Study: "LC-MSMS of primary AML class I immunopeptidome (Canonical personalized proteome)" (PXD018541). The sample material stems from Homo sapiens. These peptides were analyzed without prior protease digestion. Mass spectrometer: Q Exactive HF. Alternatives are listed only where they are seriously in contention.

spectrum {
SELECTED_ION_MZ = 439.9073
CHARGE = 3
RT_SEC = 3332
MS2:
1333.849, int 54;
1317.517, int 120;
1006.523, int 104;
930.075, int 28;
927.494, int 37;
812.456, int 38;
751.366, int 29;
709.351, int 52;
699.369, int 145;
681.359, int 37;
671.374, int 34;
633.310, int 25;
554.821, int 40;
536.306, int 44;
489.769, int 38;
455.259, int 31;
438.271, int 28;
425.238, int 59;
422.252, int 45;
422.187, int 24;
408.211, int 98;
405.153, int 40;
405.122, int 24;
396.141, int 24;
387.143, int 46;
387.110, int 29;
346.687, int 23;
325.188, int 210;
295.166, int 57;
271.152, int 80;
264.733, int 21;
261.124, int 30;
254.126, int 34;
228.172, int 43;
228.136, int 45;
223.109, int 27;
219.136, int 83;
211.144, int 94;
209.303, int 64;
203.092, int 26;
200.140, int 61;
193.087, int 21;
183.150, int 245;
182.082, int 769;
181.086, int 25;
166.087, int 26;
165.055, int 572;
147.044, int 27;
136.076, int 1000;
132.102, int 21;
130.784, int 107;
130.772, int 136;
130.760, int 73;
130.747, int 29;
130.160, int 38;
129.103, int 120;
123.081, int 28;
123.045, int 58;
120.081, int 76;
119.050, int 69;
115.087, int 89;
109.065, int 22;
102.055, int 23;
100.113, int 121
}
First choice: NRHKYPLNLY
Probability correct: 99%
Runners-up: none found
Calculated mass: 1316.6990 Da | Explained intensity: 54% | From protein: Protein lifeguard 4 (TMBIM4, Q9HC24) | Location: 90-99 | Residues whose order the peaks leave open: N1-R2, P6-L7
Explained peaks:
y1 182.082
y2 295.166
b2 271.152
b3 408.211
b4 536.306
b5 699.369
b7(2+) 455.259
b2-NH3 254.126
b5-H2O 681.359
b8-NH3 1006.523
a5 671.374
internal-PL-CO 183.150
internal-LN-CO 200.140
internal-PL 211.144
internal-LN 228.136
internal-YP 261.124
internal-PLN 325.188
internal-PLNL 438.271
imm. Y 136.076